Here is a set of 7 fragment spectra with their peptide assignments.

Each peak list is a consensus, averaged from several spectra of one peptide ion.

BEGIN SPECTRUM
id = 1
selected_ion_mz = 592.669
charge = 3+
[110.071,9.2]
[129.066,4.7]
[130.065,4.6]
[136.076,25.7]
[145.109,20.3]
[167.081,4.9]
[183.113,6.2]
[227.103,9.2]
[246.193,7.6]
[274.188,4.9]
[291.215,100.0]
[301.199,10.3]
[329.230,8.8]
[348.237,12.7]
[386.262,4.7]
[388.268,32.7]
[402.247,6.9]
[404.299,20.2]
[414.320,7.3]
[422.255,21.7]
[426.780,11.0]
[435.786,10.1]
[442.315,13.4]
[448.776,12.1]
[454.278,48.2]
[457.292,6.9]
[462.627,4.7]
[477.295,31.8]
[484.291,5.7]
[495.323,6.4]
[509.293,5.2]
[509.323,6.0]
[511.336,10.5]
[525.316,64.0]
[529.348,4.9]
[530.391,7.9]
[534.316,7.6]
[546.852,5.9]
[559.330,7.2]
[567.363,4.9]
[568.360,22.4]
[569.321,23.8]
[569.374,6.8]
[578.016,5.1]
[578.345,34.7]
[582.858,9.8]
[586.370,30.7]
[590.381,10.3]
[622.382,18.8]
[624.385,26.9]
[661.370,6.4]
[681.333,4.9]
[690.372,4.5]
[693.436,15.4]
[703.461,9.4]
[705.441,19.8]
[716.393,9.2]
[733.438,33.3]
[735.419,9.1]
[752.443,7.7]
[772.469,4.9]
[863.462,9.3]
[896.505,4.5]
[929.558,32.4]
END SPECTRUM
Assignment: (itraq4)-ALLSGFYQQVAYK(itraq4)
Est. probability: 99%
Cleavages seen: 11 of 12
Fragment ions:
  136.08 Imm-Y
  145.11 intact tag
  274.19 y1-NH3
  291.22 y1
  329.23 b2
  414.32 a3
  442.32 b3
  454.28 y2
  511.34 b4-H2O
  525.32 y3
  529.35 b4
  568.36 b5-H2O
  586.37 b5
  624.39 y4
  705.44 a6
  733.44 b6
  735.42 y5-NH3
  752.44 y5
  896.51 b7

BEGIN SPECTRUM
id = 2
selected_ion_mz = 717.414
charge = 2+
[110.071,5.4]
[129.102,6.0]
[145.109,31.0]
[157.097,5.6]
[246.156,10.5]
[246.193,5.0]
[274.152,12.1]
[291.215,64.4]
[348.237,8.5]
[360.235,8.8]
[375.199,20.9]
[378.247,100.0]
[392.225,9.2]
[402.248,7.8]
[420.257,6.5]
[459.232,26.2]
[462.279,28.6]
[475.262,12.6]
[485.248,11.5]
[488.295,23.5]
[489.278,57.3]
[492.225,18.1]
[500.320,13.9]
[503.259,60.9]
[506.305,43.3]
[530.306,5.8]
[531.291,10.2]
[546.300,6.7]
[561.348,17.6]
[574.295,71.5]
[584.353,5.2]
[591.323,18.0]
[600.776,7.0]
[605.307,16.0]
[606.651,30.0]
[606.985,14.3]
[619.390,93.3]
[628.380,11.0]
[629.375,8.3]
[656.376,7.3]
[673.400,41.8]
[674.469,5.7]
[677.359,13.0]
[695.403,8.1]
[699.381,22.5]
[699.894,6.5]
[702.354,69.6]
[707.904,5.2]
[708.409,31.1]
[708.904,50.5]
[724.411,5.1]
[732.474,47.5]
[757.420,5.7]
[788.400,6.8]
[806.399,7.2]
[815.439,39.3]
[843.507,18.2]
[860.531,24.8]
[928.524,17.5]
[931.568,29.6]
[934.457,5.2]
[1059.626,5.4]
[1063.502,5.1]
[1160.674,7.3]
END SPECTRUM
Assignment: (itraq4)-ETQAQLLQSK(itraq4)
Est. probability: 99%
Cleavages seen: 9 of 9
Fragment ions:
  145.11 intact tag
  246.16 a1
  274.15 b1
  291.22 y1
  360.24 y2-H2O
  375.20 b2
  378.25 y2
  475.26 a3
  485.25 b3-H2O
  488.30 y3-H2O
  489.28 y3-NH3
  503.26 b3
  506.31 y3
  546.30 a4
  574.30 b4
  619.39 y4
  702.35 b5
  708.41 p-H2O++
  708.90 p-NH3++
  732.47 y5
  815.44 b6
  843.51 y6-NH3
  860.53 y6
  928.52 b7
  931.57 y7
  1059.63 y8
  1160.67 y9

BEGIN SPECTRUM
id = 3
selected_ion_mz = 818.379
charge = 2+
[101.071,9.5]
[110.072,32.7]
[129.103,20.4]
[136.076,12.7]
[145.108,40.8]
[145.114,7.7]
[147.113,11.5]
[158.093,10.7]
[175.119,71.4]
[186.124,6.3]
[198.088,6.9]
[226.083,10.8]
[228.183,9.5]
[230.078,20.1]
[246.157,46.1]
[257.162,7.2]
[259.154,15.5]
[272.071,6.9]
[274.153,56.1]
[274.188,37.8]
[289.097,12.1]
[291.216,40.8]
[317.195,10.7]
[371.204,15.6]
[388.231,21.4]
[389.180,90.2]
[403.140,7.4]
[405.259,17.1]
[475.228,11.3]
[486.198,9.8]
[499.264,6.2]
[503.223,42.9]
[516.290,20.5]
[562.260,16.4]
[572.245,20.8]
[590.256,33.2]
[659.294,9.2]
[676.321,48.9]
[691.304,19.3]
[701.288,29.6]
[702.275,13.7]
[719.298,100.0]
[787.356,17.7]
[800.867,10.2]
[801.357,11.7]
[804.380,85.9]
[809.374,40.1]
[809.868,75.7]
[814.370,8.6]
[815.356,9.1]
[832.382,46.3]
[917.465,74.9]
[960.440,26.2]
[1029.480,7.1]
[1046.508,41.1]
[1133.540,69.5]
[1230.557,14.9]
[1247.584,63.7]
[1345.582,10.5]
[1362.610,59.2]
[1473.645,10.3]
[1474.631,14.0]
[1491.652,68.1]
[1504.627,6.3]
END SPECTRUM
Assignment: (itraq4)-EDNSEIQC(cam)QNVR
Est. probability: 99%
Cleavages seen: 11 of 11 | Protein: High molecular weight rhoptry protein 3 (RhopH3, Q8I395)
Fragment ions:
  101.07 Imm-Q
  145.11 intact tag
  158.09 y1-NH3
  175.12 y1
  230.08 int. DN
  246.16 a1
  257.16 y2-NH3
  274.15 b1
  274.19 y2
  289.10 int. QC(cam)
  371.20 y3-NH3
  388.23 y3
  389.18 b2
  403.14 int. C(cam)QN
  475.23 a3
  486.20 b3-NH3
  499.26 y4-NH3
  503.22 b3
  516.29 y4
  562.26 a4
  572.25 b4-H2O
  590.26 b4
  659.29 y5-NH3
  676.32 y5
  691.30 a5
  701.29 b5-H2O
  702.28 b5-NH3
  719.30 b5
  787.36 y6-NH3
  804.38 y6
  809.37 p-H2O++
  809.87 p-NH3++
  814.37 b6-H2O
  815.36 b6-NH3
  832.38 b6
  917.47 y7
  960.44 b7
  1029.48 y8-NH3
  1046.51 y8
  1133.54 y9
  1247.58 y10

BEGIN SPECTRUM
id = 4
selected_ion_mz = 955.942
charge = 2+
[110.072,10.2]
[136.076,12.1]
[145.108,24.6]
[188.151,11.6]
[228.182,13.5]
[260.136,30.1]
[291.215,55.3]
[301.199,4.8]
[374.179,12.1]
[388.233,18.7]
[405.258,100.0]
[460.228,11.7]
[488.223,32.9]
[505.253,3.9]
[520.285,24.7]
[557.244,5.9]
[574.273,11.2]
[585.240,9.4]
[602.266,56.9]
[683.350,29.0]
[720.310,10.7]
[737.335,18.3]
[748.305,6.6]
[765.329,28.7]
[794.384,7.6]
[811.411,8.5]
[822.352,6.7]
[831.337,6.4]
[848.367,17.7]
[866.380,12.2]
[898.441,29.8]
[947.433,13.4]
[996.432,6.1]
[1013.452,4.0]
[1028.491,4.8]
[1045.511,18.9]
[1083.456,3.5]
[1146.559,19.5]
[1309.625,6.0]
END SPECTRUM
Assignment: (itraq4)-DNNNYTFSQYDNK(itraq4)
Est. probability: 99%
Cleavages seen: 12 of 12
Fragment ions:
  136.08 Imm-Y
  145.11 intact tag
  260.14 b1
  291.22 y1
  374.18 b2
  388.23 y2-NH3
  405.26 y2
  460.23 a3
  488.22 b3
  520.29 y3
  574.27 a4
  585.24 b4-NH3
  602.27 b4
  683.35 y4
  737.34 a5
  748.31 b5-NH3
  765.33 b5
  794.38 y5-NH3
  811.41 y5
  848.37 b6-H2O
  866.38 b6
  898.44 y6
  947.43 p-NH3++
  1013.45 b7
  1028.49 y7-NH3
  1045.51 y7
  1083.46 b8-NH3
  1146.56 y8
  1309.63 y9

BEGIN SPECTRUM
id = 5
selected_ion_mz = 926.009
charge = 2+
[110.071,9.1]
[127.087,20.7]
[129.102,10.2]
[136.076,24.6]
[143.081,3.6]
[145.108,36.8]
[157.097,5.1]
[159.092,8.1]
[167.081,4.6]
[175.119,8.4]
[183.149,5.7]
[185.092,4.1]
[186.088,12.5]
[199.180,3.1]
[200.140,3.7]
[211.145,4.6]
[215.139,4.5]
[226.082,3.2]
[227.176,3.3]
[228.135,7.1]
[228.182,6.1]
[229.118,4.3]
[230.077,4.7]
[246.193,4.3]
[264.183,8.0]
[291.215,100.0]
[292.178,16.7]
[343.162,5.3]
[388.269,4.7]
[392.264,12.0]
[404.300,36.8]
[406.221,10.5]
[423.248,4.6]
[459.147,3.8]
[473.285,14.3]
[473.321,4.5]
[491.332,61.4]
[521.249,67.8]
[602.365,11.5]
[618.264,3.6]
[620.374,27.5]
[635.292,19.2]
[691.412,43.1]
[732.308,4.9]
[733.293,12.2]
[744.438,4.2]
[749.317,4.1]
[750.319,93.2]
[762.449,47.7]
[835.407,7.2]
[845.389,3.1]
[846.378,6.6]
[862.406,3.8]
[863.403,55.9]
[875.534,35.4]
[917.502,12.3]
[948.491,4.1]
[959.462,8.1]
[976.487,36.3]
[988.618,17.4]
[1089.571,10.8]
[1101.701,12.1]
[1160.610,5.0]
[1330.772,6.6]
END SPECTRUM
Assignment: (itraq4)-FNDNDLLLAAESLK(itraq4)
Est. probability: 99%
Cleavages seen: 13 of 13
Fragment ions:
  143.08 int. AA
  145.11 intact tag
  199.18 int. LL-CO
  227.18 int. LL
  229.12 int. DL
  230.08 int. ND
  264.18 a1
  291.22 y1
  292.18 b1
  343.16 int. NDL
  404.30 y2
  406.22 b2
  459.15 int. NDND
  473.32 y3-H2O
  491.33 y3
  521.25 b3
  602.37 y4-H2O
  618.26 b4-NH3
  620.37 y4
  635.29 b4
  691.41 y5
  732.31 b5-H2O
  733.29 b5-NH3
  744.44 y6-H2O
  750.32 b5
  762.45 y6
  835.41 a6
  845.39 b6-H2O
  846.38 b6-NH3
  863.40 b6
  875.53 y7
  917.50 p-NH3++
  948.49 a7
  959.46 b7-NH3
  976.49 b7
  988.62 y8
  1089.57 b8
  1101.70 y9
  1160.61 b9
  1330.77 y11

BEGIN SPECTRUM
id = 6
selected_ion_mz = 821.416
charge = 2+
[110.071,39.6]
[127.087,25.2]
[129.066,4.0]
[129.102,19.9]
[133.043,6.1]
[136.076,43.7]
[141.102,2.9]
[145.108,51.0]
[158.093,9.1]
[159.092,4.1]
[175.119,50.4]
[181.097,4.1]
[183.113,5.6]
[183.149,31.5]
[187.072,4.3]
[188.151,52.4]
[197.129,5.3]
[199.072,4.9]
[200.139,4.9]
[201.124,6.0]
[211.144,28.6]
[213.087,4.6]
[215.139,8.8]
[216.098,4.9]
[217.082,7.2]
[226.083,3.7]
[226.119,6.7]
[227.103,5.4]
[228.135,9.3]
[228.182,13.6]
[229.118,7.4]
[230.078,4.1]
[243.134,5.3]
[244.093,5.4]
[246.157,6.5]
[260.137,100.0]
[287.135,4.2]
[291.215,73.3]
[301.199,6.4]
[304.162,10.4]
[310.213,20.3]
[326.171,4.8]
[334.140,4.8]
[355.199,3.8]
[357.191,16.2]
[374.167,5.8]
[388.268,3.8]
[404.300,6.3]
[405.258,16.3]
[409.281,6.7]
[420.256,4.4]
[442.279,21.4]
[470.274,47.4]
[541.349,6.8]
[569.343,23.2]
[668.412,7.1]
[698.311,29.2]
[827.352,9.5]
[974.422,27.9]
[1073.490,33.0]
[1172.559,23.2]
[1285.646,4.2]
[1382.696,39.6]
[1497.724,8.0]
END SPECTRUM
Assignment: (itraq4)-DPIVVFEGSYSER
Est. probability: 99%
Cleavages seen: 9 of 12
Fragment ions:
  136.08 Imm-Y
  145.11 intact tag
  158.09 y1-NH3
  175.12 y1
  183.15 int. PI-CO
  187.07 int. EG
  199.07 int. SE-H2O
  211.14 int. PI
  217.08 int. SE
  260.14 b1
  287.14 y2-NH3
  304.16 y2
  310.21 int. PIV
  334.14 int. FEG
  357.19 b2
  374.17 y3-NH3
  409.28 int. PIVV
  442.28 a3
  470.27 b3
  541.35 a4
  569.34 b4
  668.41 b5
  698.31 y6
  827.35 y7
  974.42 y8
  1073.49 y9
  1172.56 y10
  1285.65 y11
  1382.70 y12

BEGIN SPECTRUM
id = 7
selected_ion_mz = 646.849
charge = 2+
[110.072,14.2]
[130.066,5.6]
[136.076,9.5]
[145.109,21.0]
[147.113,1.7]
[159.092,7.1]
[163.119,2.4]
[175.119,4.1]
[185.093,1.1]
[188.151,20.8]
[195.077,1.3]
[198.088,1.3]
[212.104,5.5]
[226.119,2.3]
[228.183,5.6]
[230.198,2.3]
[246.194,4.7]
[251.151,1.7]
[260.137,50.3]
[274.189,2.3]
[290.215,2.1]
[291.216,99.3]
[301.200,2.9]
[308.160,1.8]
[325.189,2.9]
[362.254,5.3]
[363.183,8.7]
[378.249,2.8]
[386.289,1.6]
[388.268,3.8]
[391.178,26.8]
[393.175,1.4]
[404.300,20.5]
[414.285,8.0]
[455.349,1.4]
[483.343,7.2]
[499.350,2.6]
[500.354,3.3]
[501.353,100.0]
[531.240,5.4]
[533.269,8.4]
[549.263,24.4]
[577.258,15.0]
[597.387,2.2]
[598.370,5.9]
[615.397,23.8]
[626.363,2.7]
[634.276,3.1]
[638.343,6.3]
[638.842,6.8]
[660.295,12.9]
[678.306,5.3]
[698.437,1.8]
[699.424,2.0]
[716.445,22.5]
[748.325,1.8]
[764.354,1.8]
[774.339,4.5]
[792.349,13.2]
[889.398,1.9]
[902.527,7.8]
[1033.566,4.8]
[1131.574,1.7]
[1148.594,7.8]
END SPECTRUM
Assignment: (itraq4)-DMWTNPLK(itraq4)
Est. probability: 99%
Cleavages seen: 7 of 7
Fragment ions:
  145.11 intact tag
  159.09 Imm-W
  212.10 int. NP
  260.14 b1
  274.19 y1-NH3
  291.22 y1
  325.19 int. NPL
  363.18 a2
  386.29 y2-H2O
  391.18 b2
  404.30 y2
  483.34 y3-H2O
  501.35 y3
  549.26 a3
  577.26 b3
  597.39 y4-H2O
  598.37 y4-NH3
  615.40 y4
  638.34 p-NH3++
  638.84 p-NH3++ isotope
  660.30 b4-H2O
  678.31 b4
  698.44 y5-H2O
  699.42 y5-NH3
  716.45 y5
  764.35 a5
  774.34 b5-H2O
  792.35 b5
  889.40 b6
  902.53 y6
  1033.57 y7

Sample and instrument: The origin of the sample is Plasmodium falciparum. Fragmentation mode: HCD.